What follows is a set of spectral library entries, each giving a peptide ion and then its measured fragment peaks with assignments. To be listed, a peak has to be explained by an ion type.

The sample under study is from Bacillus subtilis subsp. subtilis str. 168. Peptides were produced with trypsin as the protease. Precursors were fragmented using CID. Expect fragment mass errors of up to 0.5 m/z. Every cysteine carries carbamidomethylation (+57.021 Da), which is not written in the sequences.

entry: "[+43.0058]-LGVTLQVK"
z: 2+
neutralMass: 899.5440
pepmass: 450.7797
peak_list:
  147.1: 2.3  # y1
  157.0: 5.0  # b1
  214.2: 9.6  # b2
  246.1: 4.5  # y2
  285.1: 23.5  # a3
  313.2: 34.1  # b3
  374.2: 10.8  # y3
  396.3: 3.2  # b4-H2O
  414.2: 12.5  # b4
  441.6: 32.7  # p-H2O²⁺
  470.4: 3.2  # y4-NH3
  487.3: 20.6  # y4
  509.3: 9.5  # b5-H2O
  588.4: 100.0  # y5
  589.3: 2.2  # y5 iso1
  687.5: 5.3  # y6
  744.6: 54.9  # y7
  754.5: 11.4  # b7
Confidence: 0.90

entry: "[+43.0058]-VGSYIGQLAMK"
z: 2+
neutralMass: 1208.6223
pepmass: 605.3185
peak_list:
  269.2: 10.1  # b3-H2O
  278.2: 14.6  # y2
  287.1: 7.0  # b3
  349.2: 16.5  # y3
  432.1: 29.8  # b4-H2O
  450.1: 25.6  # b4
  462.2: 17.5  # y4
  506.0: 4.6  # y9²⁺
  534.3: 8.3  # y10²⁺
  563.3: 52.4  # b5
  590.3: 16.1  # y5
  596.4: 44.9  # p-H2O²⁺
  620.5: 3.9  # b6
  647.4: 100.0  # y6
  648.5: 10.8  # y6 iso1
  748.4: 4.0  # b7
  760.5: 67.1  # y7
  861.4: 20.8  # b8
  923.5: 15.1  # y8
  932.5: 41.1  # b9
  1063.6: 19.2  # b10
  1067.6: 33.5  # y10
Confidence: 0.90

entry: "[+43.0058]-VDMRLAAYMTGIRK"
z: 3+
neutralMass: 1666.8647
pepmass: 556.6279
peak_list:
  287.7: 12.4  # y5²⁺
  353.4: 16.8  # y6²⁺
  401.0: 5.9  # b7²⁺
  416.4: 6.7  # y3
  434.7: 12.9  # y7²⁺
  473.3: 58.3  # y4
  474.4: 7.3  # y4 iso1
  547.6: 15.0  # b9²⁺
  574.4: 100.0  # y5
  575.4: 25.4  # y5 iso1
  598.5: 13.1  # b10²⁺
  640.4: 9.0  # y11²⁺ or b5-H2O
  658.4: 15.7  # b5
  659.4: 6.9  # b5 iso1
  687.4: 6.4  # y6-H2O
  705.5: 64.4  # y6
  706.5: 27.9  # y6 iso1
  729.4: 26.7  # b6
  730.5: 7.7  # b6 iso1
  761.7: 31.7  # b13²⁺
  763.4: 41.9  # y13²⁺
  800.5: 83.4  # b7
  801.5: 21.8  # b7 iso1
  868.6: 9.8  # y7
  939.6: 7.6  # y8
  963.5: 60.3  # b8
  964.5: 25.5  # b8 iso1
  1094.6: 13.7  # b9
Confidence: 0.85